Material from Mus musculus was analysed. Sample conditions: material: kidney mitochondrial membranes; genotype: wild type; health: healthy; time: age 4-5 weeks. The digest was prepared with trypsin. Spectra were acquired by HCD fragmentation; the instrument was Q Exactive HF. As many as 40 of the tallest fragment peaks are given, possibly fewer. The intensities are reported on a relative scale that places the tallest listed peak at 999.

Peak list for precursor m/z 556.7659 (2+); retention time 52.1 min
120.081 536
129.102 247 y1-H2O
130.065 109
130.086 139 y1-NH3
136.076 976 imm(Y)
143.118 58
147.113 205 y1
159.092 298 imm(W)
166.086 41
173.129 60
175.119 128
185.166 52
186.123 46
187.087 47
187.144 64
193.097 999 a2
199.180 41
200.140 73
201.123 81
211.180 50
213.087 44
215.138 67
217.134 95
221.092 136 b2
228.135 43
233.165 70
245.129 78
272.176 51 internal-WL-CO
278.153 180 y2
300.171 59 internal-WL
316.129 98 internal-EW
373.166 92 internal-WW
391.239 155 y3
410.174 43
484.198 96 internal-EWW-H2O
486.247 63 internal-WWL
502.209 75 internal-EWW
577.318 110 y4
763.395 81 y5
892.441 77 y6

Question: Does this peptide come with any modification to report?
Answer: No, none.

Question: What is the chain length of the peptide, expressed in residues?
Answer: The peptide has 8 residues.

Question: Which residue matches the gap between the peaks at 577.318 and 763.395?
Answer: A gap of 186.077 fits tryptophan (W), residue mass 186.079.

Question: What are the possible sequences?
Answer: GYEWWLMK [0.99]